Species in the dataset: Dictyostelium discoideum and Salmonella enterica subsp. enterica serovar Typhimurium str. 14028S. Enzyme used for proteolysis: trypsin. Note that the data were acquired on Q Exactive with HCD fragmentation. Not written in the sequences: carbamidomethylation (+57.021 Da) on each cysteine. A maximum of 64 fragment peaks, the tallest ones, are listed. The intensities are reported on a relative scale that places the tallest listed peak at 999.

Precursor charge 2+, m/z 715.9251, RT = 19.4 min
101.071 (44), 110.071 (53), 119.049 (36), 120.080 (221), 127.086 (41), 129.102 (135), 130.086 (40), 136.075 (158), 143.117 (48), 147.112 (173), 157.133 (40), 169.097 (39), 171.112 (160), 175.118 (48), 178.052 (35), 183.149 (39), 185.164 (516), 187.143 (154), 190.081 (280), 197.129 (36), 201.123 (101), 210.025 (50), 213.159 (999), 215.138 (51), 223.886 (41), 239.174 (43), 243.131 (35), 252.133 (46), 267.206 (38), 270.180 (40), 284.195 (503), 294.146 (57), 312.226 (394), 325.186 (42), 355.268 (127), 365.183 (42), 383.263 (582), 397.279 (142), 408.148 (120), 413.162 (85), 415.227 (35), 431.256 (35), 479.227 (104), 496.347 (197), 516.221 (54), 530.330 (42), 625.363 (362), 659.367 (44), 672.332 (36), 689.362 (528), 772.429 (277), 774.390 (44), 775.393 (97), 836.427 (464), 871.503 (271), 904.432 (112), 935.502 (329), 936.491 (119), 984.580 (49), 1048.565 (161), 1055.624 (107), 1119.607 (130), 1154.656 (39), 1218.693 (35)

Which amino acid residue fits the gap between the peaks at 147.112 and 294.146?
A difference of 147.034 is observed; it matches methionine (M) with oxidation, residue mass 147.035.

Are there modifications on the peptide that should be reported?
Yes, namely oxidation on M12.

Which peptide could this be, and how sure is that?
* VLVAIVFPLNAM[Oxidation]K [0.99]

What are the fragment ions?
mz,ion
120.080,Imm-F
129.102,y1-H2O
130.086,y1-NH3
143.117,int(VA-CO)
147.112,y1
171.112,int(VA)
185.164,a2
213.159,b2
284.195,int(LVA)
294.146,y2
312.226,b3
325.186,int(PLN)
355.268,a4
365.183,y3
383.263,b4
397.279,int(LVAI)
415.227,y4-CH4SO
479.227,y4
496.347,b5
625.363,y6-CH4SO
672.332,y6-NH3
689.362,y6
772.429,y7-CH4SO
836.427,y7
871.503,y8-CH4SO
935.502,y8
984.580,y9-CH4SO
1055.624,y10-CH4SO
1119.607,y10
1218.693,y11